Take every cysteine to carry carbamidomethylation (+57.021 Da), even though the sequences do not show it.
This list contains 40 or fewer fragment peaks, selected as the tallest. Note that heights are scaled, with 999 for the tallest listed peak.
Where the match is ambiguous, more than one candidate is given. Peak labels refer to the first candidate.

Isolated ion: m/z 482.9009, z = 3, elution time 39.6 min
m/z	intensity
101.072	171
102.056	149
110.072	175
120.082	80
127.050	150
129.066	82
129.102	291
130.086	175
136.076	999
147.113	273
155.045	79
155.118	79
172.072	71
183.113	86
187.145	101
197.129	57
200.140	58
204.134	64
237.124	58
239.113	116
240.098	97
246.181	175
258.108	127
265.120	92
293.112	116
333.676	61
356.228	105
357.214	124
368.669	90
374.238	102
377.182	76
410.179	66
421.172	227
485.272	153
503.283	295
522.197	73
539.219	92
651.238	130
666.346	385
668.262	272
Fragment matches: y1 (147.113); y2 (246.181); y3 (374.238); y4 (503.283); y5 (666.346); y5^2 (333.676); b2 (172.072); b4 (410.179); b5 (539.219); b6 (668.262); y1-H2O (129.102); y1-NH3 (130.086); y3-H2O (356.228); y3-NH3 (357.214); y4-H2O (485.272); b2-NH3 (155.045); b5-NH3 (522.197); b6-NH3 (651.238); int TH (239.113); int EQ-H2O (240.098); int EQ (258.108); int YE-CO (265.120); int YE (293.112); int YEQ (421.172); immonium Q (101.072); immonium E (102.056); immonium H (110.072); immonium Y (136.076)
Ranked matches:
1. GNTHEEIYEQVK (99%)
Modified residues: none | Theoretical neutral mass: 1445.6787 Da | Mass error: +1.5 ppm | Share of listed intensity explained: 84% | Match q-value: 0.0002 | Source protein: Beta-hexosaminidase A (hex-1, Q22492) | Precursor neutral mass: 1445.681 Da | Order taken from the database: G1-N2, T3-H4

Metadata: Organisms in this study: Caenorhabditis elegans and Homo sapiens. Enzyme used for proteolysis: trypsin. The fragmentation method was HCD, and the measurements were made on Q Exactive HF.